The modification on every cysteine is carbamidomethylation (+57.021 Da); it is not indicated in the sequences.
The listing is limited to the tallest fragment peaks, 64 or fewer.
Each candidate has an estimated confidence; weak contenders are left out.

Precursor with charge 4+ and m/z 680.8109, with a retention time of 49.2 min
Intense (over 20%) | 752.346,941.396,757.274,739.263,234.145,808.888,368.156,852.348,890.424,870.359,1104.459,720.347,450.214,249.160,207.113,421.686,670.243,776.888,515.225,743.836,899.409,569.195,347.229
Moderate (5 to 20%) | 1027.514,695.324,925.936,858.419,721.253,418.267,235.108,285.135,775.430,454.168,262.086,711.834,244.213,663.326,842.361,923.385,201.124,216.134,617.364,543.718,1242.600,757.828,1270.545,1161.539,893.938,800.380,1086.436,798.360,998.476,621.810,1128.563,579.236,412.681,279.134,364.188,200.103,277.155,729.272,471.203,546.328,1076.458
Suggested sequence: DNSHDTSIAYINM(ox)NTHDSAAQAISK
Certainty: 0.99
Molecular formula: C111H174N34O44S
Calculated mass: 2719.2144 Da
Share of listed intensity explained: 78%
Bonds covered: 18 of 24
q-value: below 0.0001
Protein: Polyadenylate-binding protein, putative (EHI_033250, C4M6Y2)
Position in protein: 51-75
Species: Entamoeba histolytica
Annotation:
752.346 → y(14)^2
941.396 → b(9)
757.274 → b(7)
739.263 → b(7)-H2O
234.145 → y(2)
808.888 → y(15)^2
852.348 → b(8)-H2O
890.424 → y(16)^2
870.359 → b(8)
1104.459 → b(10)
720.347 → y(14)-CH4SO^2
249.160 → YI-CO internal
207.113 → AY-CO internal
670.243 → b(6)
776.888 → y(15)-CH4SO^2
743.836 → y(14)-NH3^2
569.195 → b(5)
347.229 → y(3)
1027.514 → y(10)
695.324 → y(13)^2
925.936 → y(17)^2
858.419 → y(16)-CH4SO^2
418.267 → y(4)
235.108 → AY internal
775.430 → y(8)
454.168 → b(4)
262.086 → NM(ox) internal
663.326 → y(13)-CH4SO^2
842.361 → a(8)
923.385 → b(9)-H2O
201.124 → y(4)-NH3^2
216.134 → y(2)-H2O
617.364 → y(6)
1242.600 → y(12)
893.938 → y(17)-CH4SO^2
800.380 → y(15)-NH3^2
621.810 → y(12)^2
1128.563 → y(11)
200.103 → AQ internal
277.155 → YI internal
471.203 → b(9)^2
546.328 → y(5)
1076.458 → a(10)

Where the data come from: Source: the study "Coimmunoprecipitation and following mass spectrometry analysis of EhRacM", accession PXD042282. The sample is from Entamoeba histolytica HM-1:IMSS. Sample conditions: strain: HM-1:IMSS; material: trophozoites; genotype: HA-EhRacM overexpression; treatment: DSP crosslinking; medium: BIS medium; extract: anti-HA co-immunoprecipitation eluate. Proteins were subjected to digestion with trypsin. Measurements were performed with Orbitrap Fusion Lumos as the instrument.